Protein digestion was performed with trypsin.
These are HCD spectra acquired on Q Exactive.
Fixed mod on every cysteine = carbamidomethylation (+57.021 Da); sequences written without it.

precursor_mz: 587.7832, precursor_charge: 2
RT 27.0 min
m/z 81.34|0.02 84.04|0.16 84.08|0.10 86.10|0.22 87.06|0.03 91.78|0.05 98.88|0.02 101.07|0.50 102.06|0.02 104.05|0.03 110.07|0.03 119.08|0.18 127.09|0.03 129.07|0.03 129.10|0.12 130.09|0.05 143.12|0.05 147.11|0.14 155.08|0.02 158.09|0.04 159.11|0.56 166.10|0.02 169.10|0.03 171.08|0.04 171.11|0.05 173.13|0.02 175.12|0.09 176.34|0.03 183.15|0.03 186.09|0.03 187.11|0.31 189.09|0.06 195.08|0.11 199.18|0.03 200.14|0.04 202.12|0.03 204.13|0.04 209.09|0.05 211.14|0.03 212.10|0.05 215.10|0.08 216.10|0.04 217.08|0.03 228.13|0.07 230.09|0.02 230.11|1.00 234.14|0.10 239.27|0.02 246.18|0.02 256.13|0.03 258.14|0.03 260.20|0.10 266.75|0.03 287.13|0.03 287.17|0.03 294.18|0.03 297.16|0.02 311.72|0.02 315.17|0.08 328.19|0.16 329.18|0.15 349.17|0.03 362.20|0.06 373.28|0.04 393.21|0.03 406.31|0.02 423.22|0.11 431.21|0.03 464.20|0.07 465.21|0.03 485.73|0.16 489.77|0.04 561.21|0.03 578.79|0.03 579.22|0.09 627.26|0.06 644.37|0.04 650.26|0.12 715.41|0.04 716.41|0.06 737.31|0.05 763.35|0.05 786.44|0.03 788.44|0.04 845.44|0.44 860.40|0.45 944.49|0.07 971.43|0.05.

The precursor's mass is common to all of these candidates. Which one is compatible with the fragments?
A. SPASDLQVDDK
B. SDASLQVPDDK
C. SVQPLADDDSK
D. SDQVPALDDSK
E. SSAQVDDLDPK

Option C.

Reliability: almost certain
Annotation: 147.11 = y1 +K, 234.14 = y2 +S, 349.17 = y3 +D, 464.20 = y4 +D, 579.22 = y5 +D, 650.26 = y6 +A, 763.35 = y7 +L, 860.40 = y8 +P, 187.11 = b2 +SV, 315.17 = b3 +Q, 129.10 = y1-H2O, 130.09 = y1-NH3, 561.21 = y5-H2O, 971.43 = y9-NH3, 485.73 = y9-H2O++, 169.10 = b2-H2O, 297.16 = b3-H2O, 159.11 = a2, 287.17 = a3, 627.26 = internal PLADDD, 84.04 = imm Q-NH3, 84.08 = imm K-NH3, 86.10 = imm L/I, 101.07 = imm Q